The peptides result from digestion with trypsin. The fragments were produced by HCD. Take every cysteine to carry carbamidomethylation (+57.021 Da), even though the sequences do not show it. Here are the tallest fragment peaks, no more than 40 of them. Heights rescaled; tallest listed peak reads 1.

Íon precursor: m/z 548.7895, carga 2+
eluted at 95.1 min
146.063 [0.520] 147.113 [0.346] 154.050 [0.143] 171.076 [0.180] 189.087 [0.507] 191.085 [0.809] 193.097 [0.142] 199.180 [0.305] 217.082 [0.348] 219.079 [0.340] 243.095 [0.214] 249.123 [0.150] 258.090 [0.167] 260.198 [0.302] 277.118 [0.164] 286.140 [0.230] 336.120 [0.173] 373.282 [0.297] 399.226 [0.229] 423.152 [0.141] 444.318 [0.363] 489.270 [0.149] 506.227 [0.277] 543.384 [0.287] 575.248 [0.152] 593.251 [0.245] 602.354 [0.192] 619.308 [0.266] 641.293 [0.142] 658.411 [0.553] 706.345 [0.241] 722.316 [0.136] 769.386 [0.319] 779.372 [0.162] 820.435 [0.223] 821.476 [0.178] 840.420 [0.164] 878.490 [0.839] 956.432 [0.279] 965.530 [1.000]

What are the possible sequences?
MSGYDVALIK
Match confidence: 99%
Could also be: nothing close

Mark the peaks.
147.113 is y1 | 191.085 is a2 | 219.079 is b2 | 258.090 is b3-H2O | 260.198 is y2 | 286.140 is internal DVA | 336.120 is internal GYD | 373.282 is y3 | 399.226 is internal DVAL | 423.152 is internal SGYD | 444.318 is y4 | 543.384 is y5 | 658.411 is y6 | 821.476 is y7 | 878.490 is y8 | 965.530 is y9

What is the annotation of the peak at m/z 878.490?
You are looking at y8 at m/z 878.490, which corresponds to the last 8 residues (GYDVALIK), charge 1+.

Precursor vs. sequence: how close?
The error is +0.9 ppm, given a calculated m/z of 548.7890.